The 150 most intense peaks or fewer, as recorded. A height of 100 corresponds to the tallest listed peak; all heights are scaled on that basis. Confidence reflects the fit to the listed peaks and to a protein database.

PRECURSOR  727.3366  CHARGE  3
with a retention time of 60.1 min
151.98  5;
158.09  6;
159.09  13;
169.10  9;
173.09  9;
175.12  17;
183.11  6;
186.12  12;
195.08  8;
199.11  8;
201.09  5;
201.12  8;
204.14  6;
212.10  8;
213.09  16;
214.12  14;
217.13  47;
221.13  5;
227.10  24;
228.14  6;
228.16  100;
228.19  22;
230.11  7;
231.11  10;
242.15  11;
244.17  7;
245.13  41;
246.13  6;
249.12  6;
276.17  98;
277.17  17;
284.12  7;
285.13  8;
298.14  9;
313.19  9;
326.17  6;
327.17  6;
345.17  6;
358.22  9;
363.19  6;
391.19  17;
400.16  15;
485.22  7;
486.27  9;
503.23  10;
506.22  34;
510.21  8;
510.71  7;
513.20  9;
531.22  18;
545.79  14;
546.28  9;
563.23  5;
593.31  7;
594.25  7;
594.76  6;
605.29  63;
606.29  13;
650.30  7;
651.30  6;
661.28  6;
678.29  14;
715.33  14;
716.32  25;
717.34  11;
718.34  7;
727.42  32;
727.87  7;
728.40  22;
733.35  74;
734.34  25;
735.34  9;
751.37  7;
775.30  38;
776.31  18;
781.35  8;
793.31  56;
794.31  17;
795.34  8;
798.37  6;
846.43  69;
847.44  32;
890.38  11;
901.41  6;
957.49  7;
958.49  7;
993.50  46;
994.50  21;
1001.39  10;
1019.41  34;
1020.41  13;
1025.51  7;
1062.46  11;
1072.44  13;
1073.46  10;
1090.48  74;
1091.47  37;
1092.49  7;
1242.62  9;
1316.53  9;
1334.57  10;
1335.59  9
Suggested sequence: ETYHFDPEAPFLQVDDTR
Reliability: 0.99
Other contenders: none found
PTMs: none | Mass error: +1.0 ppm | Bond coverage: 14 of 17 | From protein: Alpha-mannosidase 2x (MAN2A2, P49641) | Organism: Homo sapiens | Precursor neutral mass: 2178.988 Da
Labelled peaks:
ion	m/z
y(1)-NH3+	158.09
internal AP	169.10
internal EA-CO	173.09
y(1)+	175.12
internal PE-CO	199.11
internal EA	201.09
b(2)-H2O+	213.09
internal PF-CO	217.13
internal PE	227.10
internal LQ	242.15
internal PF	245.13
internal PF iso1	246.13
y(2)+	276.17
y(2)+ iso1	277.17
internal HF	285.13
internal PEA	298.14
internal PFL	358.22
y(3)+	391.19
internal HFD	400.16
internal PFLQ	486.27
y(4)+	506.22
b(8)++	510.21
b(8)++ iso1	510.71
b(4)-H2O+	513.20
b(4)+	531.22
y(9)++	545.79
y(9)++ iso1	546.28
internal YHFD	563.23
b(10)++	594.25
b(10)++ iso1	594.76
y(5)+	605.29
y(5)+ iso1	606.29
b(5)+	678.29
y(6)-H2O+	715.33
y(6)-NH3+	716.32
y(6)+	733.35
b(6)-H2O+	775.30
b(6)-H2O+ iso1	776.31
b(6)+	793.31
b(6)+ iso1	794.31
y(7)+	846.43
y(7)+ iso1	847.44
b(7)+	890.38
y(8)+	993.50
y(8)+ iso1	994.50
b(8)-H2O+	1001.39
b(8)+	1019.41
b(8)+ iso1	1020.41
b(9)-H2O+	1072.44
b(11)+	1334.57

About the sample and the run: The origin of the sample is Homo sapiens. The digestion used trypsin. Fragmentation mode: HCD.